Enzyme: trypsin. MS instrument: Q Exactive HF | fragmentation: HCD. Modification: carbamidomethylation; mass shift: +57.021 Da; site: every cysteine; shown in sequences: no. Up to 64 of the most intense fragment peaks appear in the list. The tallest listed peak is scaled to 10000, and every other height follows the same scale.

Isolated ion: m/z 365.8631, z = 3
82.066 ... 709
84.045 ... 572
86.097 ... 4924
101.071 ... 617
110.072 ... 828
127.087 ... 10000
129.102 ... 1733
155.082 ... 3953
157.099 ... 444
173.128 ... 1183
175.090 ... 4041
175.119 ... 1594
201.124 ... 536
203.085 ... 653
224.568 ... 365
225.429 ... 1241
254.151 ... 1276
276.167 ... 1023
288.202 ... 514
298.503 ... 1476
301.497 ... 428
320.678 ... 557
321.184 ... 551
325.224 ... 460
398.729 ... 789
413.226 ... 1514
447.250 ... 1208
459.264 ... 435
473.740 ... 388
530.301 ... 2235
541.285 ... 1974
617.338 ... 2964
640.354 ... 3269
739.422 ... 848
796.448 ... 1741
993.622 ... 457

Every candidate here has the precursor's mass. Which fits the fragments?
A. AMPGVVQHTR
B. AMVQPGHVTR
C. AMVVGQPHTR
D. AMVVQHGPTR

Candidate A, AMPGVVQHTR.

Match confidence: firm
Marked peaks: imm Q-NH3 at 84.045, imm Q at 101.071, imm H at 110.072, a2 at 175.090, y1 at 175.119, b2 at 203.085, int(PGV) at 254.151, y2 at 276.167, y8^3 at 298.503, y5^2 at 320.678, y7^2 at 398.729, y3 at 413.226, y8^2 at 447.250, y4 at 541.285, y5 at 640.354, y6 at 739.422, y7 at 796.448